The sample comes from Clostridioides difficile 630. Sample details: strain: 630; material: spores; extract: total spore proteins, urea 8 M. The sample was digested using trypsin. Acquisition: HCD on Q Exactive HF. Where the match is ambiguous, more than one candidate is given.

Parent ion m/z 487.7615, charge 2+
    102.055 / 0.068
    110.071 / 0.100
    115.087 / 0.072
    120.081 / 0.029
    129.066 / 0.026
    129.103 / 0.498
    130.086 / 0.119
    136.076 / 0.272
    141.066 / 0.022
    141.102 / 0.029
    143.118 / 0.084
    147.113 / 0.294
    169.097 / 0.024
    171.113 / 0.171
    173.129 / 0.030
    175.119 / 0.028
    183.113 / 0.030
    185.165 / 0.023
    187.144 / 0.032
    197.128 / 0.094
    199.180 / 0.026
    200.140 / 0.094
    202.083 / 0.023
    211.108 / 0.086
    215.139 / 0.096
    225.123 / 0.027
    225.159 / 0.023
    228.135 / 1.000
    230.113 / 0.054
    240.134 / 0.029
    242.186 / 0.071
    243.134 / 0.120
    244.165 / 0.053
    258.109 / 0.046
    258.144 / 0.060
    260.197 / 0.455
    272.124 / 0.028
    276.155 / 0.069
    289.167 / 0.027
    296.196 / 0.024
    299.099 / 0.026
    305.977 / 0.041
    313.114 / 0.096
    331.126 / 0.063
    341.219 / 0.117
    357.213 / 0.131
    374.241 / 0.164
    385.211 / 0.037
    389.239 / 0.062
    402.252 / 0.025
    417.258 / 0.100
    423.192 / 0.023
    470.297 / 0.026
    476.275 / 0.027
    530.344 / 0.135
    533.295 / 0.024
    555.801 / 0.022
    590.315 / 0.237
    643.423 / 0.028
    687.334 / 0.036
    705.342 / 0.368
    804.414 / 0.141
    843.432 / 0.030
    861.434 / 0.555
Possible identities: {"IGVN(deam)GGSLEK": "very high"}
PTMs: deamidation on N4 | Molecular formula: C41H71N11O16 | Theoretical neutral mass: 973.5080 Da | Explained intensity: 45% | Protein match: 4-hydroxy-3-methylbut-2-en-1-yl diphosphate synthase (flavodoxin) (ispG, Q185R7) | Location: 130-139 | Observed mass: 973.508 Da | Residues the ladder does not order: none
Annotated peaks: y9 = 861.434, y1-18 = 129.103, y7 = 705.342, y1 = 147.113, y6 = 590.315, b2 = 171.113, y8 = 804.414, a4 = 357.213, y1-17 = 130.086, a2 = 143.118, a3 = 242.186, y2 = 276.155, imm E = 102.055, y3 = 389.239, y2-18 = 258.144, b4 = 385.211, y7-18 = 687.334, y9-18 = 843.432, internal GVN(deam) = 272.124, y4 = 476.275, y5 = 533.295, internal GGS = 202.083